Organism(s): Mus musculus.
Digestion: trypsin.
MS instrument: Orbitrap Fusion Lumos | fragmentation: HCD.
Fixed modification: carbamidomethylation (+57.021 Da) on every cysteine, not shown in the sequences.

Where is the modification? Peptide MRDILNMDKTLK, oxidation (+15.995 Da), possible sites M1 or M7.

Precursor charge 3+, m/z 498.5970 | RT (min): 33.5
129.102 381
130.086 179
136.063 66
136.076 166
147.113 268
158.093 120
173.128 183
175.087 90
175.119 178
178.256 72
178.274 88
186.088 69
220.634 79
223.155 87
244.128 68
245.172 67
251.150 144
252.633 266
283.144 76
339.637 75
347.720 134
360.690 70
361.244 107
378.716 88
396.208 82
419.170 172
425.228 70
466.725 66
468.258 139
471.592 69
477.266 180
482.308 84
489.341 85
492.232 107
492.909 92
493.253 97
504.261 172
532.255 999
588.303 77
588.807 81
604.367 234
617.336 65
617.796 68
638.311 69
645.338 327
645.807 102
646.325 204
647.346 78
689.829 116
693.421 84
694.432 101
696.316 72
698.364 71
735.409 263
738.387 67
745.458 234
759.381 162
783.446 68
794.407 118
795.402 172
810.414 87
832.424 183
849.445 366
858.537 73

It is on M1, making the peptide M[Oxidation]RDILNMDKTLK. Agreement with b4 at 532.255, b5 at 645.338 and y7 at 849.445 is found for M1 but not for M7.

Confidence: 99%
Explained peaks: y1-H2O = 129.102, y1-NH3 = 130.086, y1 = 147.113, y4^2 = 245.172, y3 = 361.244, b3 = 419.170, y7^2 = 425.228, b4-CH4SO = 468.258, p-CH4SO^3 = 477.266, y4 = 489.341, a4 = 504.261, b4 = 532.255, y5 = 604.367, b10^2 = 617.796, b5 = 645.338, y6 = 735.409, b6 = 759.381, y7-NH3 = 832.424, y7 = 849.445